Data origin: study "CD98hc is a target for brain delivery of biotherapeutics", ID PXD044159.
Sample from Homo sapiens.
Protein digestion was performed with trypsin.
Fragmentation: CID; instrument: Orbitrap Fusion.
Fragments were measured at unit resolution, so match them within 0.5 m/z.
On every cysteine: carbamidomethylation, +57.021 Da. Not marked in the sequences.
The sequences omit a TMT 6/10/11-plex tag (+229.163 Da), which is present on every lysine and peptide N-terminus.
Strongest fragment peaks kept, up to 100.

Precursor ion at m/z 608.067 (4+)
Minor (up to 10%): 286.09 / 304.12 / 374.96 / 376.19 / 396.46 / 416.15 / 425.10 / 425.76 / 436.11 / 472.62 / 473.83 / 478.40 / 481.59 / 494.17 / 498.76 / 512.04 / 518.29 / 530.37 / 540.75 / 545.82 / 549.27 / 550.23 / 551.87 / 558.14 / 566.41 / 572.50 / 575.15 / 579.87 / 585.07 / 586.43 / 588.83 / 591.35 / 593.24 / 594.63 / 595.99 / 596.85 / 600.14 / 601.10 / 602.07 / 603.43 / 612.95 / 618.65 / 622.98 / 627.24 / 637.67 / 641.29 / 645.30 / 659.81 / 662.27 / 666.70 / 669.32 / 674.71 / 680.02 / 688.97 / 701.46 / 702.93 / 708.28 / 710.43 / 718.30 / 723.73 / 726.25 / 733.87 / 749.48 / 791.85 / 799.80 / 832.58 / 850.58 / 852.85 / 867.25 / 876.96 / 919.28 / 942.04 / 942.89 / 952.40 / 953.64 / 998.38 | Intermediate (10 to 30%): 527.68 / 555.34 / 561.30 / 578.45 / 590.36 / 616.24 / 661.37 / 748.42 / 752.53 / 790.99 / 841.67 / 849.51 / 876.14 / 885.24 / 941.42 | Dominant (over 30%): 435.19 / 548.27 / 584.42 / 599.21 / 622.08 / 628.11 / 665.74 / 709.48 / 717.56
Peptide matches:
- LVFHSFGGGTGSGFTSLLMER, probability 0.99
Mods: only the fixed ones
Molecular formula: C107[13C]4H170N27[15N]O31S
Calculated monoisotopic mass: 2428.2412 Da
Share of listed intensity explained: 42%
Bond coverage: 9 of 20
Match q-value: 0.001
Measured neutral mass: 2428.239 Da
Peptide ends: one end was not made by the enzyme
Stretches of unproven order: L1-T10, S12-G13, E20-R21
Annotated peaks: 304.12 (y2); 435.19 (y3); 436.11 (y3 M+1); 548.27 (y4); 549.27 (y4 M+1); 561.30 (a3); 590.36 (y11-H2O(2+)); 599.21 (y11(2+)); 645.30 (b11(2+)); 661.37 (y5); 662.27 (y5 M+1); 717.56 (b13(2+)); 748.42 (y6); 749.48 (y6 M+1); 790.99 (b14(2+)); 841.67 (b15(2+)); 849.51 (y7); 850.58 (y7 M+1); 876.14 (b16-H2O(2+)); 885.24 (b16(2+)); 941.42 (b17(2+))